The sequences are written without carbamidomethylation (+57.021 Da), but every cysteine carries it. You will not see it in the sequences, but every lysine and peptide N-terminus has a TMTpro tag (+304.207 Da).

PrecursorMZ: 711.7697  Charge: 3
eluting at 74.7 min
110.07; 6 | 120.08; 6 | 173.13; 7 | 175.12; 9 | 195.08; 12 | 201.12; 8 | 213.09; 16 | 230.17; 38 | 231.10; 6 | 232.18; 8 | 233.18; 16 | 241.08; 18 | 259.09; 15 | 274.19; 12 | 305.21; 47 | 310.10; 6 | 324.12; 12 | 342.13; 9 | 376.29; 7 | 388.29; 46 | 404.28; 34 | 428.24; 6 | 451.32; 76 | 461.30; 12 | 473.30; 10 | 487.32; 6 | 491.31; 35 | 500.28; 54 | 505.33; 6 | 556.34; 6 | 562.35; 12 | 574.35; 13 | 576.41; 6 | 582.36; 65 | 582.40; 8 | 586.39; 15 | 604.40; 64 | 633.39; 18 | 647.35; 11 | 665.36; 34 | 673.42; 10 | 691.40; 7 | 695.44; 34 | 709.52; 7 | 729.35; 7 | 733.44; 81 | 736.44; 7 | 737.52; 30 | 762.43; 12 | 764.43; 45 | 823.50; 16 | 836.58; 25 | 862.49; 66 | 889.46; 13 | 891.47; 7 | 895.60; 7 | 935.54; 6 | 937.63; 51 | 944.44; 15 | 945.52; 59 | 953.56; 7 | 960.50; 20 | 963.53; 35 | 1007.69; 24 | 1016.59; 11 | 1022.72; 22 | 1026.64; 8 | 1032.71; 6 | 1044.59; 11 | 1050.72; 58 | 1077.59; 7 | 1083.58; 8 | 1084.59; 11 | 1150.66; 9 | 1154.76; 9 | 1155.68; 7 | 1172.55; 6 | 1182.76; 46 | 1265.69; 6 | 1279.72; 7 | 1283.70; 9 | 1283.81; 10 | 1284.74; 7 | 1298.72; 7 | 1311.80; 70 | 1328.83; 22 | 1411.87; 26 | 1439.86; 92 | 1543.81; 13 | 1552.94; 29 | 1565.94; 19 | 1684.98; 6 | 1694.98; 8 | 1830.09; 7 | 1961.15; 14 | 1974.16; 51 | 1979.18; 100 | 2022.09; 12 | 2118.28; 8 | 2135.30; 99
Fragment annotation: y1 at 451.32, y2 at 582.36, y3 at 695.44, y4 at 823.50, b1 at 737.52, b2 at 836.58, b3 at 937.63, b4 at 1050.72, b4-H2O at 1032.71, a1 at 709.52, a4 at 1022.72, whole tag at 305.21
Best candidate: KVTLMEQLMK (secure)
PTMs: only the fixed ones
Chemical formula: C77[13C]21H172N16[15N]6O24S2
Monoisotopic mass: 2132.2883 Da
Mass error: -0.5 ppm
Intensity explained: 20%
Bond coverage: 8 of 9
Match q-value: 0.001
Apparently also in the isolation window: VTCVVVDISQNDPEVR, charge 3, m/z 712.04; its peaks: y1 at 175.12, y2 at 274.19, y4 at 500.28, b2 at 505.33, b3 at 665.36, y6 at 729.35, b4 at 764.43, y8 at 944.44, b7 at 1077.59, y10 at 1172.55

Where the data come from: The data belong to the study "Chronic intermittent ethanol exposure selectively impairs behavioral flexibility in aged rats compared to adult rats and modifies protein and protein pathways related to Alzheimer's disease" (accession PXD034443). Sampled organism(s): Rattus norvegicus. Sample details: material: hippocampus; time: young adult (8 weeks old at start); tmt mix: ethanol gavage and water gavage rats; fraction: 21. Proteins were proteolysed with trypsin. The instrument used was Q Exactive HF.